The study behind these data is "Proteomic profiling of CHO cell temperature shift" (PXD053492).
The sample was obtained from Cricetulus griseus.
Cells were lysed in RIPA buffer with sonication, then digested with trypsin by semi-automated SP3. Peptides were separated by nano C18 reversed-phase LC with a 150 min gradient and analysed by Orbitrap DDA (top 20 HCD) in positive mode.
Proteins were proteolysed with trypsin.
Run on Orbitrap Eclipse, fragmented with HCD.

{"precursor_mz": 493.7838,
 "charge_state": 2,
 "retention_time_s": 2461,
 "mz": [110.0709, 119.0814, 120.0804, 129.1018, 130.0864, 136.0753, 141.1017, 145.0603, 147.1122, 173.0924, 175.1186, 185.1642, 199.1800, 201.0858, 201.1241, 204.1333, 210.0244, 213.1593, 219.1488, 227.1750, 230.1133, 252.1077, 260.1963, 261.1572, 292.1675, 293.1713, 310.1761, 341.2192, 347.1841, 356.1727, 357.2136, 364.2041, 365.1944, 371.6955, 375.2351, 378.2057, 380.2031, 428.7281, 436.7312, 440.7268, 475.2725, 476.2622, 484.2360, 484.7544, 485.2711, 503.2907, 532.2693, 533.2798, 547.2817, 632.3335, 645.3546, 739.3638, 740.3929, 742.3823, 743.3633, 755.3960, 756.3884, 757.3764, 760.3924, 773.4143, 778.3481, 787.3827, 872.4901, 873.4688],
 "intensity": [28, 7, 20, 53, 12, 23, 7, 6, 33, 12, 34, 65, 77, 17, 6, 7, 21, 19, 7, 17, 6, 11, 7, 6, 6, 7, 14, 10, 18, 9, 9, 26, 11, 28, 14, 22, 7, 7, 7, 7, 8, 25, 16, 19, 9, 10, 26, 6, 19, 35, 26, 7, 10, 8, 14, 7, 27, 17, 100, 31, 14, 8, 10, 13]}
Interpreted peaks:
175.1186  y1
375.2351  y3
503.2907  y4
632.3335  y5
760.3924  y6
873.4688  y7
227.1750  b2
742.3823  y6-H2O
743.3633  y6-NH3
371.6955  y6-H2O²⁺
428.7281  y7-NH3²⁺
199.1800  a2
485.2711  precursor-NH3²⁺
Interpretation: LIQEQSLR (confidence 0.99)
Modified residues: none
Chemical formula: C42H75N13O14
Theoretical neutral mass: 985.5556 Da
Error: -2.6 ppm
Matched intensity: 31%
Bond coverage: 6 of 7
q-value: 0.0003
Species: Cricetulus griseus
Observed mass: 985.553 Da